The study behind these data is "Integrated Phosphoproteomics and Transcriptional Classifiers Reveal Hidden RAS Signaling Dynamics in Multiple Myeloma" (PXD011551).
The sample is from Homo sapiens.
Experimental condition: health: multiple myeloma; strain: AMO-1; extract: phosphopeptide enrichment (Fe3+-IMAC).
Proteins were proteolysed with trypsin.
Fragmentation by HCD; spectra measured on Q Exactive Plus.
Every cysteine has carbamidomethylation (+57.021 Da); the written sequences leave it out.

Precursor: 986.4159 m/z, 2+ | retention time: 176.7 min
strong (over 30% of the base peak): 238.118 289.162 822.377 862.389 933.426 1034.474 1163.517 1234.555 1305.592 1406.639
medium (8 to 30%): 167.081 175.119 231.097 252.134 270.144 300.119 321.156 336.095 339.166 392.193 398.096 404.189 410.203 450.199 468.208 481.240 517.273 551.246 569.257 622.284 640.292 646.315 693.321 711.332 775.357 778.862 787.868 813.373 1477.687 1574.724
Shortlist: {"TES[+79.9663]PATAAETASEELDNR": "99%"}
Modifications: phosphorylation on S3; Formula: C75H123N22O38P; Cleavages seen: 16 of 17; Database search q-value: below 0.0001; From protein: Structural maintenance of chromosomes protein 4 (SMC4, Q9NTJ3); Position in protein: 39-56; Taxon: Homo sapiens; Observed mass: 1970.817 Da; Order not shown by the fragments: T1-E2
Annotation: 1234.555 y11; 1305.592 y12; 1406.639 y13; 289.162 y2; 1034.474 y9; 1163.517 y10; 862.389 y7; 933.426 y8; 822.377 y16-H3PO4++; 640.292 b7-H3PO4; 646.315 y5; 231.097 b2; 517.273 y4; 398.096 b3; 787.868 y15++; 300.119 b3-H3PO4; 778.862 y15-H2O++; 468.208 b5-H3PO4; 404.189 y3; 1574.724 y15; 175.119 y1; 569.257 b6-H3PO4; 270.144 int. PAT; 775.357 y6; 711.332 b8-H3PO4; 252.134 int. PAT-H2O; 336.095 int. S[+79.9663]PA; 1477.687 y14